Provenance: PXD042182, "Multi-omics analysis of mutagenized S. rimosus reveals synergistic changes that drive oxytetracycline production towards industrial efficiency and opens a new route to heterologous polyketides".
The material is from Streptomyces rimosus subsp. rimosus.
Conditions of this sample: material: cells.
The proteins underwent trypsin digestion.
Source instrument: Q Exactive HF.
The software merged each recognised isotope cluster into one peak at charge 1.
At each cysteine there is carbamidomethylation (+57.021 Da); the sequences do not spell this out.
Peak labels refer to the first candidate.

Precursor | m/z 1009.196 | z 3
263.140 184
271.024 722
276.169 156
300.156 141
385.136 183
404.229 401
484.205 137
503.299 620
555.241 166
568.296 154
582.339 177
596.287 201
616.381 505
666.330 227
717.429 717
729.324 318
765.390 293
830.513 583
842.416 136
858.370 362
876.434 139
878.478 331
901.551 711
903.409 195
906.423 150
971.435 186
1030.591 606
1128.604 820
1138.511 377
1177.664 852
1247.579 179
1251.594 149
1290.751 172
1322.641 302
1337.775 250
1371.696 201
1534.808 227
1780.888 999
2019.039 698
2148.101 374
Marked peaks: {"276.169": "y2", "404.229": "y3", "503.299": "y4", "616.381": "y5", "717.429": "y6", "830.513": "y7", "901.551": "y8", "1030.591": "y9", "1177.664": "y10", "1290.751": "y11", "1534.808": "y13", "2148.101": "y20", "666.330": "b6", "765.390": "b7", "878.478": "b8"}
Rank 1: YAQGFVVLPGGMGTLDELFEALTLVQTR
P(correct): 0.99
Lower-ranked matches: none
PTMs: none
Matched intensity: 47%
Backbone bonds with an ion: 14 of 27
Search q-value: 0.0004
Neutral mass: 3024.566 Da
Stretches of unproven order: Y1-V6, P9-L15, D16-E17, T27-R28